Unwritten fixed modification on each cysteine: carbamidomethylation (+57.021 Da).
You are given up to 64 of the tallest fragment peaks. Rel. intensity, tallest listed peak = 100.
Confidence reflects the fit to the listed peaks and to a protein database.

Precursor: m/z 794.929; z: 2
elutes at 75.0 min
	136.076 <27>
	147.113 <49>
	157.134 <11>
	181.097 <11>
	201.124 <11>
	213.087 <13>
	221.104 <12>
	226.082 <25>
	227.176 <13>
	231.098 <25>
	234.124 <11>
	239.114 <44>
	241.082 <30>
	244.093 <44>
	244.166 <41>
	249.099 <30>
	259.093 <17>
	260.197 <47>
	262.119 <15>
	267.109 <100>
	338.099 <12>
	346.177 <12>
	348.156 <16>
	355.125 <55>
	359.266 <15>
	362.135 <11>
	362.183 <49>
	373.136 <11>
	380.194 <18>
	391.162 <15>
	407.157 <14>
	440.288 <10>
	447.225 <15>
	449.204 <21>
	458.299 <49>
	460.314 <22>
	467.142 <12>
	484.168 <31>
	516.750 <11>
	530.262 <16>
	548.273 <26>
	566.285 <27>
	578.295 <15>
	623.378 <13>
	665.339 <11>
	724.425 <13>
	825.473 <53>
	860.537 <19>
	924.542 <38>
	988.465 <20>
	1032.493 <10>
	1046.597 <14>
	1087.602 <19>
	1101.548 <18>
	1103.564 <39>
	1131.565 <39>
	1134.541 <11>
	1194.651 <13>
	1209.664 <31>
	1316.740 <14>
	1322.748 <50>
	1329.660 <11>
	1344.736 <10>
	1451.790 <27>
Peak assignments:
* 136.076 = immonium Y
* 147.113 = y1
* 239.114 = a2
* 249.099 = b2-H2O
* 260.197 = y2
* 267.109 = b2
* 362.183 = b3-H2O
* 380.194 = b3
* 440.288 = y4-H2O
* 458.299 = y4
* 516.750 = b8++
* 566.285 = b9++
* 665.339 = b11++
* 860.537 = y7
* 1032.493 = b8
* 1046.597 = y9
* 1103.564 = a9
* 1131.565 = b9
* 1209.664 = y10
* 1322.748 = y11
* 1329.660 = b11
* 1451.790 = y12
Leading candidate: HELYADRFVPTLK (confidence 99%)
PTMs: none | Chemical formula: C74H113N19O20 | Matched intensity: 46% | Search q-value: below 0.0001 | Precursor neutral mass: 1587.843 Da | Stretches of unproven order: A5-D6, R7-F8, P10-T11
Probable co-eluting peptide: EENEYVTTYTVIK [z=2] - b2 259.093, y3 359.266, b3 373.136, y4 460.314, y5 623.378, y6 724.425, y7 825.473, y8 924.542, y9 1087.602

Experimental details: The analysed material came from Fusobacterium nucleatum subsp. nucleatum ATCC 23726. The sample: strain: ATCC 23726; material: cells; genome: NZ_CP028109.1. Proteins were cut into peptides with trypsin. Tandem mass spectra were obtained on Orbitrap Fusion by means of HCD fragmentation.